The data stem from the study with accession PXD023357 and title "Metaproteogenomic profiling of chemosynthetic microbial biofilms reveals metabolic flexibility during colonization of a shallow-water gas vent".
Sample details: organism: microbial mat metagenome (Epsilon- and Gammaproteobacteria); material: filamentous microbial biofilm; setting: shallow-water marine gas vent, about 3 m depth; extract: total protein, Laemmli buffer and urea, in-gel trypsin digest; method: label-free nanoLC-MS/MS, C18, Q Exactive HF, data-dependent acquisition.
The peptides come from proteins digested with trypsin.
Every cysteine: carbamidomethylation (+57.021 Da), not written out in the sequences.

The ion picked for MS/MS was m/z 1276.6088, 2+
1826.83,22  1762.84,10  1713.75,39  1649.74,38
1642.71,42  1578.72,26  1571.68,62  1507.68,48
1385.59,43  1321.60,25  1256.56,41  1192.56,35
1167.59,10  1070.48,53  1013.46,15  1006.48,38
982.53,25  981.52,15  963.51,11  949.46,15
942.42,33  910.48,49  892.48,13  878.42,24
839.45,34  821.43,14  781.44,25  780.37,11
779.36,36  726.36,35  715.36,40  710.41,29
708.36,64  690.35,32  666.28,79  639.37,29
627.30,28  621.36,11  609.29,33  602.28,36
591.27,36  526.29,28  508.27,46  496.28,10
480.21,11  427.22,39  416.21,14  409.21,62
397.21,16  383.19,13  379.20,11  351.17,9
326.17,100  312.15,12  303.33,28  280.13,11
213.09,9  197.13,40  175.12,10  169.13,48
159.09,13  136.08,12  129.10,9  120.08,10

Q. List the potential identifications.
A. EAPVETVLAAWEWGAYLGEEGM(ox)K
Estimated confidence: 99%

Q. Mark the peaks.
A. 129.10 is y1-H2O, 136.08 is imm(Y), 159.09 is imm(W), 169.13 is int PV-CO, 197.13 is int PV, 280.13 is b3-H2O, 326.17 is int PVE, 351.17 is y3, 379.20 is b4-H2O, 397.21 is b4, 416.21 is y4-CH4SO, 427.22 is int PVET, 480.21 is y4, 526.29 is int PVETV, 602.28 is y6-CH4SO, 609.29 is b6-H2O, 627.30 is b6, 639.37 is int PVETVL, 666.28 is y6, 708.36 is b7-H2O, 715.36 is y7-CH4SO, 726.36 is b7, 779.36 is y7, 821.43 is b8-H2O, 839.45 is b8, 878.42 is y8-CH4SO, 892.48 is b9-H2O, 910.48 is b9, 942.42 is y8, 949.46 is y9-CH4SO, 963.51 is b10-H2O, 981.52 is b10, 1006.48 is y10-CH4SO, 1013.46 is y9, 1070.48 is y10, 1167.59 is b11, 1192.56 is y11-CH4SO, 1256.56 is y11, 1321.60 is y12-CH4SO, 1385.59 is y12, 1507.68 is y13-CH4SO, 1571.68 is y13, 1578.72 is y14-CH4SO, 1642.71 is y14, 1649.74 is y15-CH4SO, 1713.75 is y15, 1762.84 is y16-CH4SO, 1826.83 is y16